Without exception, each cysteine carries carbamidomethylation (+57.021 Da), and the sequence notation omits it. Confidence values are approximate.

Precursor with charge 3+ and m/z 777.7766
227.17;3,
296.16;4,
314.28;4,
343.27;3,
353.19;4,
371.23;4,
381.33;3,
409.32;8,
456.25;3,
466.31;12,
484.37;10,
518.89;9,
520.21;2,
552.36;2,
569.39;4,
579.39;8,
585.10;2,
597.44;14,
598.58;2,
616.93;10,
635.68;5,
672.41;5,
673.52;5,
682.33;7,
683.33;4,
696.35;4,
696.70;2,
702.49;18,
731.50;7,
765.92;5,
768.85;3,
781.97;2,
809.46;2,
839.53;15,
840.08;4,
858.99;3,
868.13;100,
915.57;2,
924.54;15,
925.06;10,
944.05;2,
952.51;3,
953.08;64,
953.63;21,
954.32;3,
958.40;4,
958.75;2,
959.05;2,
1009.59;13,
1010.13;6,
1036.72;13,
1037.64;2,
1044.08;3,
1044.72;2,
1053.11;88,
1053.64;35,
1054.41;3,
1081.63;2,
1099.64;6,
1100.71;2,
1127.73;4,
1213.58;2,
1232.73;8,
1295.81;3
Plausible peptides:
#1 IISLGIGDTTQPVPTHILSGLAK	90%
Modified residues: none; Chemical formula: C105H179N27O32; Calculated mass: 2330.3209 Da; Bonds covered: 9 of 22; From protein: Aminotransferase class I/classII large domain-containing protein (AB1Y20_015274, A0AB34JX97); Residues: 82-104; Observed mass: 2330.308 Da; Order taken from the database: D8-T9, T10-Q11, P12-V13, P14-K23
Fragment annotation: 227.17 b_2 | 296.16 b_3-H2O | 371.23 y_4-NH3 | 409.32 b_4-H2O | 466.31 b_5-H2O | 484.37 b_5 | 518.89 y_10(2+) | 569.39 a_6 | 579.39 b_6-H2O | 597.44 b_6 | 598.58 b_6+i | 616.93 y_12(2+) | 702.49 y_21(3+) | 731.50 y_14(2+) | 839.53 y_16(2+) | 858.99 y_17-H2O(2+) | 868.13 y_17(2+) | 915.57 y_18-H2O(2+) | 924.54 y_18(2+) | 944.05 y_19-H2O(2+) | 953.08 y_19(2+) | 1009.59 y_20(2+) | 1036.72 y_10 | 1037.64 y_10+i | 1044.08 y_21-H2O(2+) | 1053.11 y_21(2+) | 1081.63 b_11-H2O | 1099.64 b_11 | 1100.71 b_11+i | 1232.73 y_12 | 1295.81 b_13

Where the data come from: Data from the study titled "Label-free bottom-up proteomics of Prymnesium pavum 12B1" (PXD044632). The sample derives from Prymnesium parvum. Peptides were produced with trypsin as the protease. Setup: Orbitrap Fusion, CID. MS2 resolution: low (0.5 m/z tolerance).